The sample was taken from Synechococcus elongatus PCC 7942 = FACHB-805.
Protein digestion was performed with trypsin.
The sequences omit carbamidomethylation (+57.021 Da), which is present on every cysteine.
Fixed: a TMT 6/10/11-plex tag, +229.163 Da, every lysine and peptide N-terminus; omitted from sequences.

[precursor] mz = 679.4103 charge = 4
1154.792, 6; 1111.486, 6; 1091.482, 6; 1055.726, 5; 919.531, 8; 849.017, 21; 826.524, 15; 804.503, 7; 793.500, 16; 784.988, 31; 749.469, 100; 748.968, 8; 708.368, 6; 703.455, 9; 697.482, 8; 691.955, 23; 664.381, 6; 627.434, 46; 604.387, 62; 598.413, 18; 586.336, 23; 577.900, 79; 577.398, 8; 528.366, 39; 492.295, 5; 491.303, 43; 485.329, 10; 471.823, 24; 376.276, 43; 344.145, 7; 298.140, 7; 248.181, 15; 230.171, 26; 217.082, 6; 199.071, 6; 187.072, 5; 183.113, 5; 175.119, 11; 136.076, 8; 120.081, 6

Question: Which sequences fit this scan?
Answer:
1. LKLEIVVEDAQVDTVIDK [99%]

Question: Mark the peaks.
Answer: 749.469 b9²⁺ | 577.900 b6²⁺ | 604.387 y3 | 627.434 b7²⁺ | 376.276 y1 | 491.303 y2 | 528.366 b5²⁺ | 784.988 b10²⁺ | 230.171 cleaved tag | 471.823 b4²⁺ | 691.955 b8²⁺ | 849.017 b11²⁺ | 703.455 y4 | 919.531 y6 | 344.145 VED internal | 804.503 y5 | 217.082 DT internal | 199.071 DT-H2O internal | 1154.792 b6 | 187.072 DA internal | 1055.726 b5

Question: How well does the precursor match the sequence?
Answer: Theoretical m/z 679.4094; mass error +1.3 ppm.